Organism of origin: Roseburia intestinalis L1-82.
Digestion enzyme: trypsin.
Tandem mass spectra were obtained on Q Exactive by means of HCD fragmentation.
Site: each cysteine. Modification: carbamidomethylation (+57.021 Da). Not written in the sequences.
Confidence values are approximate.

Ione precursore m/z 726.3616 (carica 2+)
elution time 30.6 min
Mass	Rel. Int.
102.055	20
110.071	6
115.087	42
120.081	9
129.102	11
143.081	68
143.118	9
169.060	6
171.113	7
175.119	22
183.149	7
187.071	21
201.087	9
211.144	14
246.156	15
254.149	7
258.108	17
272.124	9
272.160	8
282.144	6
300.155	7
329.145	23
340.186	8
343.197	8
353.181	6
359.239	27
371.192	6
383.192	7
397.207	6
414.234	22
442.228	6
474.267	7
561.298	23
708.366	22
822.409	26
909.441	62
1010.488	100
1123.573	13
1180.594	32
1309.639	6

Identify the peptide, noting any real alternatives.
1. AAEGLTSNFSDIAR (99%)

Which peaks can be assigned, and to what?
1010.488  y9
143.081  b2
909.441  y8
115.087  a2
1180.594  y11
359.239  y3
822.409  y7
561.298  y5
329.145  b4
175.119  y1
708.366  y6
414.234  a5
187.071  internal-EG
102.055  immonium E
258.108  internal-AEG
246.156  y2
1123.573  y10
201.087  internal-AE
143.118  internal-GL-CO
272.124  b3
120.081  immonium F
272.160  internal-GLT
254.149  internal-GLT-H2O
300.155  internal-EGL
474.267  y4
171.113  internal-GL
282.144  internal-EGL-H2O
371.192  internal-AEGL
1309.639  y12
442.228  b5
169.060  internal-EG-H2O

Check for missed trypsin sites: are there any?
None.

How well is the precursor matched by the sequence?
Theory gives m/z 726.3599; the error is then +2.4 ppm.